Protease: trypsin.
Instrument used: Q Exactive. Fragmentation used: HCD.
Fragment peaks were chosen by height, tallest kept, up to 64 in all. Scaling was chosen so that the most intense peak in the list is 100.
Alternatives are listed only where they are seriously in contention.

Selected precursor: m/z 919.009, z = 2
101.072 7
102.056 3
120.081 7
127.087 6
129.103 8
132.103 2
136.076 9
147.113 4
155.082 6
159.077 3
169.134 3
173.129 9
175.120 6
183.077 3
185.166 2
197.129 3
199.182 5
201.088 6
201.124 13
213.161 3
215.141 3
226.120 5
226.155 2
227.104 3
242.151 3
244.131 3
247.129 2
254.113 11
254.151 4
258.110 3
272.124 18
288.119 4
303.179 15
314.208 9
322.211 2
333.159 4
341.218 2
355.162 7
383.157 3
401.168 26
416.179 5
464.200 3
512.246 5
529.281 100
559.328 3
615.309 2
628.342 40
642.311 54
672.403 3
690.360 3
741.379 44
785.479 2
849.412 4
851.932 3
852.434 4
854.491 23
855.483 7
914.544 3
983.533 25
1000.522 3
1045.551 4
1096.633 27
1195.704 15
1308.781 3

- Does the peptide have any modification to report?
  Yes, list acetylation on the N-terminus.

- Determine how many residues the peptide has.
  A total of 16 residues.

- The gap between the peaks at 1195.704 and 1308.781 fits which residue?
  The residue matching the gap of 113.077 is leucine or isoleucine (L/I), residue mass 113.084.

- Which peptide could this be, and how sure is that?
  [+42.0106]-ASAEQLVLELIVPEQR
Est. probability: 99%

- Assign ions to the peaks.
  529.28 = y4, 642.31 = b6, 741.38 = b7, 628.34 = y5, 1096.63 = y9, 401.17 = b4, 272.12 = b3, 303.18 = y2, 1195.70 = y10, 254.11 = b3-H2O, 101.07 = imm Q, 355.16 = internal-PEQ, 201.09 = b2, 175.12 = y1, 512.25 = y4-NH3, 416.18 = internal-SAEQ, 288.12 = internal-SAE, 1308.78 = y11, 227.10 = internal-PE, 242.15 = internal-QL, 383.16 = b4-H2O, 102.06 = imm E, 258.11 = internal-EQ, 183.08 = b2-H2O, 159.08 = internal-SA, 169.13 = internal-VP-CO, 213.16 = internal-LV, 197.13 = internal-VP, 244.13 = a3, 185.17 = internal-LV-CO, 341.22 = internal-QLV

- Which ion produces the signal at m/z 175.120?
  What appears at m/z 175.120 is y1, namely the last residue (R), charge 1+.